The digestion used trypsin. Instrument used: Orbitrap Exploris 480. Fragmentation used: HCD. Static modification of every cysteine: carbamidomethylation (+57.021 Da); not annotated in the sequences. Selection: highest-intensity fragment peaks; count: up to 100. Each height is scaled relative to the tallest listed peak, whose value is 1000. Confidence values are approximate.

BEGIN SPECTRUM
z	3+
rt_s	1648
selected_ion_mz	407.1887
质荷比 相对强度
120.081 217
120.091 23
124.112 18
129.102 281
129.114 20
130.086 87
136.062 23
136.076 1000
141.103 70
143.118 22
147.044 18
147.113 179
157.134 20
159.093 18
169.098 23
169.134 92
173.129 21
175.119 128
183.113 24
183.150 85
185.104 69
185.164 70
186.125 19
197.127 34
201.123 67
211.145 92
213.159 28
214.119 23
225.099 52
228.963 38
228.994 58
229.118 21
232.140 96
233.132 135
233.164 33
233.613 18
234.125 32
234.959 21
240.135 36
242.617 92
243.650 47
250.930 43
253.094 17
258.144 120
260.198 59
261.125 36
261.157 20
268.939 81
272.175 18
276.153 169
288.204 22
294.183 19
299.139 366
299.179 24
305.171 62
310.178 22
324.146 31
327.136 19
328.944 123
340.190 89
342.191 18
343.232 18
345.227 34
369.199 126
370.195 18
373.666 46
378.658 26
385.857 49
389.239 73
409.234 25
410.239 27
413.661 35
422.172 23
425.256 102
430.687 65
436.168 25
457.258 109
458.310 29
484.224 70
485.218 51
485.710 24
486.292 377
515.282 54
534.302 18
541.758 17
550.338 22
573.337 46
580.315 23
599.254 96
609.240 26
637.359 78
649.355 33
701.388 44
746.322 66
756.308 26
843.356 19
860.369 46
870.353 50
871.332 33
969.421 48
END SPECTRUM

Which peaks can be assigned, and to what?
m/z 175.119: y1 +R
m/z 232.140: y2 +G
m/z 369.199: y3 +H
m/z 185.104: y3 2+
m/z 484.224: y4 +D
m/z 242.617: y4 2+
m/z 599.254: y5 +D
m/z 746.322: y6 +F
m/z 373.666: y6 2+
m/z 860.369: y7 +N
m/z 430.687: y7 2+
m/z 261.125: b2 +M[+15.9949]L
m/z 233.613: y4-H2O 2+
m/z 422.172: y7-NH3 2+
m/z 197.127: b2-CH4SO
m/z 410.239: b4-CH4SO
m/z 485.710: b8-H2O 2+
m/z 233.132: a2
m/z 385.857: p-CH4SO 3+
m/z 120.081: immonium F
m/z 129.114: immonium R

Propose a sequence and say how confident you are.
M[+15.9949]LVNFDDHGR (99%)